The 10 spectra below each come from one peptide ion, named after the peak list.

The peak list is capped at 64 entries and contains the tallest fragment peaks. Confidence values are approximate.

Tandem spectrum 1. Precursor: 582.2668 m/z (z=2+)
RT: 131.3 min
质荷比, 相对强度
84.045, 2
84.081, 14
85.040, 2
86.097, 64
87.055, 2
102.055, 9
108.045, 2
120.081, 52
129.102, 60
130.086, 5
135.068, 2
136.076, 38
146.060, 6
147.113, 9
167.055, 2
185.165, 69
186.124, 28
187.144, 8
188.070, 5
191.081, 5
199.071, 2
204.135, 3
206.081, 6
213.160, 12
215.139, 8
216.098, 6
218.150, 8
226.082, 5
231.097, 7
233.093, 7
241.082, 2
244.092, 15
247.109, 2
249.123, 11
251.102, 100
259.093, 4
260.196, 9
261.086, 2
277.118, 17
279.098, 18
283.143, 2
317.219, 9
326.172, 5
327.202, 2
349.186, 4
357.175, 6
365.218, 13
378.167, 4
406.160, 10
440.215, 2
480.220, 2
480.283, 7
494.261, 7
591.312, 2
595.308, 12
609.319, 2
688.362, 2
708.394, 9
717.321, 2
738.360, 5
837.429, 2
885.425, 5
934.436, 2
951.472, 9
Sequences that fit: {"DYFEEYGKI": "highly likely"}
Cleavages seen: 6 of 8
Neutral mass: 1162.519 Da
Matched peaks: {"251.102": "a2", "86.097": "L/I immonium", "120.081": "F immonium", "136.076": "Y immonium", "186.124": "GK internal", "279.098": "b2", "277.118": "FE internal", "84.081": "K-NH3 immonium", "249.123": "FE-CO internal", "406.160": "FEE internal", "317.219": "y3", "260.196": "y2", "102.055": "E immonium", "480.283": "y4", "231.097": "EE-CO internal", "738.360": "y6", "885.425": "y7", "259.093": "EE internal", "349.186": "YGK internal", "591.312": "y5-H2O", "241.082": "EE-H2O internal", "609.319": "y5", "84.045": "E-H2O immonium", "261.086": "b2-H2O"}

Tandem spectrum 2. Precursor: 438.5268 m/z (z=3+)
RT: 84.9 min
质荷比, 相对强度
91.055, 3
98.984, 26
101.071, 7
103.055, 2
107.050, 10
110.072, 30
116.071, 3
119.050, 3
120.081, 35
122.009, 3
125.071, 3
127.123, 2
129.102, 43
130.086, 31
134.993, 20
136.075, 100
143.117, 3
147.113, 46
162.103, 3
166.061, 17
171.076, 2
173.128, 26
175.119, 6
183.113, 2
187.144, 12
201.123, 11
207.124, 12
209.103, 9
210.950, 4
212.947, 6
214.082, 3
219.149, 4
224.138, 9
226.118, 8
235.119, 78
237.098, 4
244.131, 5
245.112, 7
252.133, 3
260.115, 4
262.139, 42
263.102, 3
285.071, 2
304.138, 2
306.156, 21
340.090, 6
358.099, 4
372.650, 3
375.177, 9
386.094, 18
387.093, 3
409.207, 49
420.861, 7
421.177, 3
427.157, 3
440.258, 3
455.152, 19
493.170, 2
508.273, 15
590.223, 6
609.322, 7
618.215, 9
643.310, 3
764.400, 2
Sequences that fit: {"PHAC[Methylthio]YSTVFDK": "almost certain"}
Cleavages seen: 9 of 10
Neutral mass: 1312.559 Da
Matched peaks: {"136.075": "Y immonium", "235.119": "b2", "409.207": "y3", "147.113": "y1", "129.102": "y1-H2O", "262.139": "y2", "120.081": "F immonium", "130.086": "y1-NH3", "110.072": "H immonium", "173.128": "TV-CO internal", "306.156": "b3", "455.152": "b4", "508.273": "y4", "207.124": "a2", "201.123": "TV internal", "209.103": "HA internal", "618.215": "b5", "609.322": "y5", "245.112": "y2-NH3", "590.223": "a5", "244.131": "y2-H2O", "358.099": "HAC[Methylthio] internal", "427.157": "a4", "263.102": "FD internal", "183.113": "TV-H2O internal"}

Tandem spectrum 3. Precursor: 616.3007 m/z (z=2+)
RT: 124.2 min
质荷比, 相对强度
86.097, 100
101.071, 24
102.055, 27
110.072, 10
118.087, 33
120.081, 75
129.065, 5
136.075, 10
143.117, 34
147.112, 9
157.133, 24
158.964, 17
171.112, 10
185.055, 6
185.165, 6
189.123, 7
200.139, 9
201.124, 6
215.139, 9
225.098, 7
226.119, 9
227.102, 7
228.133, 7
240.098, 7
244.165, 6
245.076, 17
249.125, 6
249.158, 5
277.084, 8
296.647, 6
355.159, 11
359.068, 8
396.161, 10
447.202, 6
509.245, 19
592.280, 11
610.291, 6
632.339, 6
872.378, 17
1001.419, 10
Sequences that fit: {"HSGNITFDEIV": "almost certain"}
Cleavages seen: 7 of 10
Neutral mass: 1230.587 Da
Matched peaks: {"86.097": "L/I immonium", "120.081": "F immonium", "118.087": "y1", "102.055": "E immonium", "509.245": "b5", "245.076": "DE internal", "872.378": "b8", "592.280": "b6-H2O", "110.072": "H immonium", "1001.419": "b9", "396.161": "b4", "200.139": "NI-CO internal", "215.139": "IT internal", "225.098": "b2", "228.133": "NI internal", "296.647": "b6-H2O++", "249.125": "TF internal", "610.291": "b6"}

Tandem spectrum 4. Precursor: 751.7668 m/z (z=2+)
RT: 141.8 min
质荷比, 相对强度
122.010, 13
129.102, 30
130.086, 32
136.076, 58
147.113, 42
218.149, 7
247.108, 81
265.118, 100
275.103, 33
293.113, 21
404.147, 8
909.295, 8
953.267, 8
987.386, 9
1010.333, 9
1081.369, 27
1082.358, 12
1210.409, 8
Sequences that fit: {"EYEATLEEC[Methylthio]C[Methylthio]AK, carrying a sodium ion in place of a proton (+21.982 Da) at an undetermined site": "highly likely"}
Neutral mass: 1501.519 Da
Matched peaks: {"265.118": "a2", "136.076": "Y immonium", "147.113": "y1", "275.103": "b2-H2O", "130.086": "y1-NH3", "129.102": "y1-H2O", "1081.369": "y9", "293.113": "b2", "1010.333": "y8", "987.386": "b8", "404.147": "b3-H2O", "1210.409": "y10", "909.295": "y7", "218.149": "y2"}

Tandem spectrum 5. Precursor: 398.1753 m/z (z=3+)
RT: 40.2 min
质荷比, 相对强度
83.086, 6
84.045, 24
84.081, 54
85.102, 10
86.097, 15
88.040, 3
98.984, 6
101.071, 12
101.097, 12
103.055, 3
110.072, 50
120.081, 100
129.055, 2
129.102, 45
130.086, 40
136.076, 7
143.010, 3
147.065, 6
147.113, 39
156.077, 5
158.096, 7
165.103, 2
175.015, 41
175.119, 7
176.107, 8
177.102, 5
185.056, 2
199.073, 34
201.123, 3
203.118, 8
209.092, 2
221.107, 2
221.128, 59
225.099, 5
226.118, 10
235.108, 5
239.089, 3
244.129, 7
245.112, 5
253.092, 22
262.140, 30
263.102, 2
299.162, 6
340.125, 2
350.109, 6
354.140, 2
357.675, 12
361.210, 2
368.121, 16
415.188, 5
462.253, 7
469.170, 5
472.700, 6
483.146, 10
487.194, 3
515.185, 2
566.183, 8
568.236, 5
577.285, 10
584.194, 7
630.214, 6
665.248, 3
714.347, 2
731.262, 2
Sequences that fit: {"TFDDHDTVDK": "almost certain"}
Cleavages seen: 8 of 9
Neutral mass: 1191.504 Da
Matched peaks: {"120.081": "F immonium", "221.128": "a2", "84.081": "K-NH3 immonium", "110.072": "H immonium", "129.102": "y1-H2O", "130.086": "y1-NH3", "147.113": "y1", "262.140": "y2", "253.092": "DH internal", "368.121": "DDH internal", "357.675": "y6++", "483.146": "DDHD internal", "577.285": "y5", "462.253": "y4", "244.129": "y2-H2O", "472.700": "y8++", "225.099": "DH-CO internal", "469.170": "DHDT internal", "245.112": "y2-NH3", "415.188": "y7++", "235.108": "FD-CO internal", "88.040": "D immonium", "201.123": "TV internal", "714.347": "y6", "361.210": "y3", "354.140": "HDT internal", "263.102": "FD internal", "731.262": "b6", "515.185": "FDDH internal"}

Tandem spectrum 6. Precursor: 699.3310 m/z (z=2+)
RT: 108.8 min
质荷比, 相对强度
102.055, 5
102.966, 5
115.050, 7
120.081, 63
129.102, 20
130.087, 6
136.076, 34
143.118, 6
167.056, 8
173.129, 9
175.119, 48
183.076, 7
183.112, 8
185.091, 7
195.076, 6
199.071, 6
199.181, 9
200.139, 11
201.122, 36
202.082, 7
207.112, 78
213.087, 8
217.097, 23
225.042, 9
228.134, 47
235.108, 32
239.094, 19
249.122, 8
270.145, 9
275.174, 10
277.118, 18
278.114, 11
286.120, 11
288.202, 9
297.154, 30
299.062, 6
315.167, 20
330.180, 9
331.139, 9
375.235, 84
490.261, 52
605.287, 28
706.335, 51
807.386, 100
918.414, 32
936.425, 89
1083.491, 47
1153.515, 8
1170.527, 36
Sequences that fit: {"GGLSFETTDDSLR": "almost certain"}
Cleavages seen: 11 of 12
Neutral mass: 1396.647 Da
Matched peaks: {"807.386": "y7", "936.425": "y8", "375.235": "y3", "207.112": "SF-CO internal", "120.081": "F immonium", "490.261": "y4", "706.335": "y6", "175.119": "y1", "1083.491": "y9", "228.134": "b3", "1170.527": "y10", "201.122": "LS internal", "235.108": "SF internal", "918.414": "y8-H2O", "297.154": "b4-H2O", "605.287": "y5", "217.097": "SF-H2O internal", "315.167": "b4", "277.118": "FE internal", "200.139": "a3", "173.129": "LS-CO internal", "288.202": "y2", "183.112": "LS-H2O internal", "249.122": "FE-CO internal", "115.050": "b2", "102.055": "E immonium"}

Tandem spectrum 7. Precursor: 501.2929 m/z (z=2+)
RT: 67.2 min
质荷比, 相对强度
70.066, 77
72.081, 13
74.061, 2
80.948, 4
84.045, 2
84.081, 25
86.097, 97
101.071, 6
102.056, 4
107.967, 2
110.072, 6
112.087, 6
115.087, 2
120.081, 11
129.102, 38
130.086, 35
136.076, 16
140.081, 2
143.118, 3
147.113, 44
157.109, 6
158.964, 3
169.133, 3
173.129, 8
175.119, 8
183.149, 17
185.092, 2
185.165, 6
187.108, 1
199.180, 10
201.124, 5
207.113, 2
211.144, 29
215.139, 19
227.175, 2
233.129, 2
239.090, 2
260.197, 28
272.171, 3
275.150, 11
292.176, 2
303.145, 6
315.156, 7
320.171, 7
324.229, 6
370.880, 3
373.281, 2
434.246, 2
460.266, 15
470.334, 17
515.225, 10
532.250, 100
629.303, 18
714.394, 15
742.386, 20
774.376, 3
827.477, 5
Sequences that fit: {"RYPDPLIK": "almost certain"}
Cleavages seen: 5 of 7
Neutral mass: 1000.571 Da
Matched peaks: {"532.250": "b4", "86.097": "L/I immonium", "70.066": "P immonium", "147.113": "y1", "129.102": "y1-H2O", "130.086": "y1-NH3", "211.144": "PL internal", "260.197": "y2", "84.081": "K-NH3 immonium", "742.386": "b6", "629.303": "b5", "183.149": "PL-CO internal", "470.334": "y4", "136.076": "Y immonium", "714.394": "a6", "515.225": "b4-NH3", "199.180": "LI-CO internal", "315.156": "b5++", "320.171": "b2", "112.087": "R-NH3 immonium", "324.229": "PLI internal", "303.145": "b2-NH3", "373.281": "y3", "292.176": "a2", "227.175": "LI internal"}

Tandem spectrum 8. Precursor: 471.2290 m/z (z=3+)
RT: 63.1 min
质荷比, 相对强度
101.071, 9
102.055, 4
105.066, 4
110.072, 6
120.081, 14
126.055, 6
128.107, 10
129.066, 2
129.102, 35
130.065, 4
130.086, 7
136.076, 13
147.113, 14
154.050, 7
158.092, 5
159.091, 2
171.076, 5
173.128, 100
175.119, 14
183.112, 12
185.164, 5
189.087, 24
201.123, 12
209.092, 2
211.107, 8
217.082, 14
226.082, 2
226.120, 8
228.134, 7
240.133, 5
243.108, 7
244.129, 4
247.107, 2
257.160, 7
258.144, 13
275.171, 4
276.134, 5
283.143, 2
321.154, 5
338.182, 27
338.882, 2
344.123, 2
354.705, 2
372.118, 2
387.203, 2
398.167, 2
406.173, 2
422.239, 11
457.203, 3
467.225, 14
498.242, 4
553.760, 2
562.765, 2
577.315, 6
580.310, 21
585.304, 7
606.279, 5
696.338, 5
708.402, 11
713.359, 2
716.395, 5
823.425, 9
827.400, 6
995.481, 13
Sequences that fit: {"SISEGDDKIEYR": "almost certain"}
Cleavages seen: 9 of 11
Neutral mass: 1410.665 Da
Matched peaks: {"173.128": "a2", "338.182": "y2", "189.087": "SE-CO internal", "580.310": "y4", "217.082": "SE internal", "175.119": "y1", "467.225": "y3", "995.481": "y8", "136.076": "Y immonium", "183.112": "b2-H2O", "201.123": "b2", "708.402": "y5", "823.425": "y6", "158.092": "y1-NH3", "321.154": "y2-NH3", "606.279": "y10++", "498.242": "y8++", "102.055": "E immonium", "244.129": "DK internal", "354.705": "y5++", "553.760": "y9-H2O++", "562.765": "y9++"}

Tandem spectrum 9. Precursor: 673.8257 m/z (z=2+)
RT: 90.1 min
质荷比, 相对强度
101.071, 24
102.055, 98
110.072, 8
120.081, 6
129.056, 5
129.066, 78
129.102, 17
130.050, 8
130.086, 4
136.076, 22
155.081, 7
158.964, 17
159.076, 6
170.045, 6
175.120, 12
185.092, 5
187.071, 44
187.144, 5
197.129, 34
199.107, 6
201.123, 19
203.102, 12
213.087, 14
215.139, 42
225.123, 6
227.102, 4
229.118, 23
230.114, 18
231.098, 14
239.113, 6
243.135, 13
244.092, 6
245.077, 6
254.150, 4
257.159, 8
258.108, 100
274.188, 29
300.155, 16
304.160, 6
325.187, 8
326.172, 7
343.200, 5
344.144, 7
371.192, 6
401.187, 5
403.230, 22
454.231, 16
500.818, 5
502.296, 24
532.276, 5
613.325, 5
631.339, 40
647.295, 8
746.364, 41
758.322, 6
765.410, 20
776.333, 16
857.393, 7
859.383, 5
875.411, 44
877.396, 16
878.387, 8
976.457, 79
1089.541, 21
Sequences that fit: {"AGELTEDEVERV": "almost certain"}
Cleavages seen: 9 of 11
Neutral mass: 1345.637 Da
Matched peaks: {"258.108": "b3", "102.055": "E immonium", "976.457": "y8", "129.066": "b2", "187.071": "GE internal", "875.411": "y7", "215.139": "LT internal", "746.364": "y6", "631.339": "y5", "197.129": "LT-H2O internal", "274.188": "y2", "101.071": "a2", "502.296": "y4", "229.118": "EV internal", "403.230": "y3", "1089.541": "y9", "201.123": "EV-CO internal", "230.114": "a3", "300.155": "GEL internal", "454.231": "b5-H2O", "231.098": "TE internal", "213.087": "TE-H2O internal", "243.135": "EL internal", "203.102": "TE-CO internal", "257.159": "y2-NH3", "857.393": "y7-H2O", "344.144": "DEV internal", "225.123": "EL-H2O internal", "245.077": "ED internal", "371.192": "b4", "159.076": "GE-CO internal", "187.144": "LT-CO internal", "613.325": "y5-H2O"}

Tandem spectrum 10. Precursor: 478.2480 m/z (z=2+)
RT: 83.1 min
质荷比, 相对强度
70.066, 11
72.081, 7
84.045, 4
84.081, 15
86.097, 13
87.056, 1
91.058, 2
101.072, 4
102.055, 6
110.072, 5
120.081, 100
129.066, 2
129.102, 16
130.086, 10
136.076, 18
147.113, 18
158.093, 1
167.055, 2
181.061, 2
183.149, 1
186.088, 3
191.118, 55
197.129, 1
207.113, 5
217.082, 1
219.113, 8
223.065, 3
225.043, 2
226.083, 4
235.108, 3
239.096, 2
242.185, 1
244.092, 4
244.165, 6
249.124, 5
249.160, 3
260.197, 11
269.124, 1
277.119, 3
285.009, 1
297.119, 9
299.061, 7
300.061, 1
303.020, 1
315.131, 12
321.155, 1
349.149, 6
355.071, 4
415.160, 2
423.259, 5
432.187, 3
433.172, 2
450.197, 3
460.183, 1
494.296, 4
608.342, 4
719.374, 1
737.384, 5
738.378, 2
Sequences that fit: {"AFENAYLK": "almost certain"}
Cleavages seen: 6 of 7
Neutral mass: 954.481 Da
Matched peaks: {"120.081": "F immonium", "191.118": "a2", "147.113": "y1", "136.076": "Y immonium", "129.102": "y1-H2O", "84.081": "K-NH3 immonium", "86.097": "L/I immonium", "315.131": "ENA internal", "260.197": "y2", "130.086": "y1-NH3", "297.119": "ENA-H2O internal", "219.113": "b2", "102.055": "E immonium", "349.149": "NAY internal", "737.384": "y6", "423.259": "y3", "249.124": "FE-CO internal", "207.113": "AY-CO internal", "244.092": "EN internal", "608.342": "y5", "84.045": "E-H2O immonium", "226.083": "EN-H2O internal", "494.296": "y4", "186.088": "NA internal", "235.108": "AY internal", "277.119": "FE internal", "242.185": "y2-H2O", "87.056": "N immonium", "719.374": "y6-H2O", "158.093": "NA-CO internal"}

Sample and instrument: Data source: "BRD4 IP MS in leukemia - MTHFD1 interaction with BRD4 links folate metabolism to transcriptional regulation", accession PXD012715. Organism(s): Homo sapiens. Sample conditions: material: nuclear extract of leukemia cells; treatment: anti-BRD4 pull-down; extract: BRD4 immunopurification, on-bead digest. Protease for the digest: trypsin. Acquired on Q Exactive with HCD.